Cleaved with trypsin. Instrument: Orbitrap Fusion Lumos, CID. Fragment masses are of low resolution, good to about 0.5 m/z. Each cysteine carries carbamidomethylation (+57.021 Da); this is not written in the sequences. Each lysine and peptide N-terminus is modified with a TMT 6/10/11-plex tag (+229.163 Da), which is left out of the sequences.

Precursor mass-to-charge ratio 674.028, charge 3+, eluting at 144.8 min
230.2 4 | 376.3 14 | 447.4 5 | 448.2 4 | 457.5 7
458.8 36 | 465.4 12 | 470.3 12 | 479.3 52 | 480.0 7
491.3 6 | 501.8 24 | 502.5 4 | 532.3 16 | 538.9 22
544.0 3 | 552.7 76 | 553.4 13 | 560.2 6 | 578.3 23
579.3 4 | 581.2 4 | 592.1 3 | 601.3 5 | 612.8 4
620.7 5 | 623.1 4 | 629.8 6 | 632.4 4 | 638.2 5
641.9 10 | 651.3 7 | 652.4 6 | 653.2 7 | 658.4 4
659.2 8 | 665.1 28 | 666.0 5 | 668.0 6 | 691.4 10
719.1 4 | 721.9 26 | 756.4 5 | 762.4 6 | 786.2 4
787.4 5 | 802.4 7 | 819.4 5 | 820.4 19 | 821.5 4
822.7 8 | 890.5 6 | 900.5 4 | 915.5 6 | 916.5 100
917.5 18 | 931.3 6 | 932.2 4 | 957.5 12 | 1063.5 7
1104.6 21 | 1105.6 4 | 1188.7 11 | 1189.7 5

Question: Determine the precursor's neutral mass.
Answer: Take the m/z, subtract 1.00728, multiply what remains by 3, and you get 2019.062 Da.

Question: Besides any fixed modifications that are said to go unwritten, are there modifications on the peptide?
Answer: The answer is no.

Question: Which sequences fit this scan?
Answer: MQVMTHFPGAISDK [99%]

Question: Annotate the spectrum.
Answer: 376.3 -> y1+ | 458.8 -> y7++ | 470.3 -> b6-H2O++ | 479.3 -> b6++ | 491.3 -> y2+ | 532.3 -> y8++ | 552.7 -> b7++ | 578.3 -> y3+ | 579.3 -> y3+ iso1 | 629.8 -> b9++ | 651.3 -> y10++ | 691.4 -> y4+ | 721.9 -> b11++ | 762.4 -> y5+ | 819.4 -> y6+ | 820.4 -> b5+ | 916.5 -> y7+ | 917.5 -> y7+ iso1 | 957.5 -> b6+ | 1104.6 -> b7+ | 1105.6 -> b7+ iso1

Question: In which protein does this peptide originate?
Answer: D-beta-hydroxybutyrate dehydrogenase, mitochondrial (Bdh1, P29147), residues 326 to 339.

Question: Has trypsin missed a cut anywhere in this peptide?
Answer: None.

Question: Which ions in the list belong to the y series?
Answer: y1, y2, y3, y4, y5, y6, y7, y8 and y10.

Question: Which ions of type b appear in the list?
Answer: b5, b6, b7, b9 and b11.